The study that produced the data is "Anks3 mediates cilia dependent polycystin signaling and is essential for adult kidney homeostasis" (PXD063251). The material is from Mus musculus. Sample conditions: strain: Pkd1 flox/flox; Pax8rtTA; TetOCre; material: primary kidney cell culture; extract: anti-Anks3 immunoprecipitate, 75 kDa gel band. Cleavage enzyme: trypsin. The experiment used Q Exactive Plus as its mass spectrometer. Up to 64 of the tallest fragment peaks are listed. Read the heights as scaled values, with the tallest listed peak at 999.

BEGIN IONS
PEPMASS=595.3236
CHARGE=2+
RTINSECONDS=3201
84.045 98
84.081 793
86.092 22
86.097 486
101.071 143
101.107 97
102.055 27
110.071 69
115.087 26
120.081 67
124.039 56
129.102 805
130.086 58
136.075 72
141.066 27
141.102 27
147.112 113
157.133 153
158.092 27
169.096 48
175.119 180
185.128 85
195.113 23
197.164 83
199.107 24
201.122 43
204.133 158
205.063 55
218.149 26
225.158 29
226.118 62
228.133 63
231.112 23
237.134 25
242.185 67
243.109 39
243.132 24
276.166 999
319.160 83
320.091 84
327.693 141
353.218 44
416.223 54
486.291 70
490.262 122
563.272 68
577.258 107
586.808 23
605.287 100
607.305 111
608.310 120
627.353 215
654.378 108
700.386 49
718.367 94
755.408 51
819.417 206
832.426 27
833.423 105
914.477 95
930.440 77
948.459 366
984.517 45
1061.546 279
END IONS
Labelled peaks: 175.119 [y1]; 276.166 [y2]; 490.262 [y4]; 605.287 [y5]; 718.367 [y6]; 819.417 [y7]; 948.459 [y8]; 1061.546 [y9]; 242.185 [b2]; 700.386 [b6]; 914.477 [b8]; 158.092 [y1-NH3]; 225.158 [b2-NH3]; 353.218 [b3-H2O]; 101.107 [a1]; 586.808 [p-NH3^2]; 243.132 [LE internal]; 84.045 [imm. E-H2O]; 84.081 [imm. K-NH3]; 86.097 [imm. L/I]; 102.055 [imm. E]
Sequence: KLETLDVDTR
Probability: 0.99
Calculated monoisotopic mass: 1188.6350 Da; Source protein: Cyclin-T2 (Ccnt2, Q7TQK0); Measured neutral mass: 1188.633 Da; Residues the ladder does not order: V7-D8